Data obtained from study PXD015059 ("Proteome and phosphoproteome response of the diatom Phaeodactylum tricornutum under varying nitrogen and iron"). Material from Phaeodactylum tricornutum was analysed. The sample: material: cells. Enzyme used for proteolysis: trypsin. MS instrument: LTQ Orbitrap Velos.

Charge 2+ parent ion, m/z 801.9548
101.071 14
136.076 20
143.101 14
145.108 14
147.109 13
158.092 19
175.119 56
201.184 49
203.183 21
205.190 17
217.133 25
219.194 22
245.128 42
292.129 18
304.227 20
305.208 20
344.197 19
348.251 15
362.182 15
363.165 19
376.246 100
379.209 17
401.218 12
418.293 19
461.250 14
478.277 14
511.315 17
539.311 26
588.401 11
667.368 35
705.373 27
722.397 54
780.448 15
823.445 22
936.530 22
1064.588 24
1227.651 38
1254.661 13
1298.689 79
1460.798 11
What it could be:
1. (itraq8)-AYQLTPFVGFR	high, 99%
Modifications: an iTRAQ 8-plex tag on the N-terminus; Molecular formula: C70[13C]7H115N18[15N]O18; Precursor mass error: +4.9 ppm; Matched intensity: 67%; Protein: Uncharacterized protein (PHATRDRAFT_54686, B7G2A6); Residues: 153-163; Organism: Phaeodactylum tricornutum; Order not fixed by the main ion series: P6-F7, G9-F10
Fragment annotation: 175.119 y1; 379.209 y3; 478.277 y4; 722.397 y6; 823.445 y7; 936.530 y8; 1064.588 y9; 1227.651 y10; 376.246 b1; 539.311 b2; 667.368 b3; 780.448 b4; 158.092 y1-NH3; 362.182 y3-NH3; 461.250 y4-NH3; 705.373 y6-NH3; 348.251 a1; 511.315 a2; 217.133 internal PF-CO; 245.128 internal PF; 292.129 internal YQ; 344.197 internal PFV; 401.218 internal PFVG; 101.071 immonium Q; 136.076 immonium Y